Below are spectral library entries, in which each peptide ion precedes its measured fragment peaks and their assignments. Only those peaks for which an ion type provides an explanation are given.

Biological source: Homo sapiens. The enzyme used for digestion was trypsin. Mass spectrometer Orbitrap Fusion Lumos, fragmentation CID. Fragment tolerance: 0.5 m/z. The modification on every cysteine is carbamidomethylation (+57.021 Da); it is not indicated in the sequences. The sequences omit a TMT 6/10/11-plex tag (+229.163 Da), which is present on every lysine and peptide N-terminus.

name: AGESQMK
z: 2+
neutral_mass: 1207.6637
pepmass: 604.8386
mass_to_charge: [301.25, 376.30, 459.32, 487.24, 507.23, 595.86, 635.37, 702.44, 722.40, 851.50, 908.54]
h: [45, 84, 39, 125, 87, 999, 53, 86, 194, 80, 86]
ann: ["b1", "y1", "a3", "b3", "y2", "parent-H2O++", "y3", "b5", "y4", "y5", "y6"]
Confidence: 99%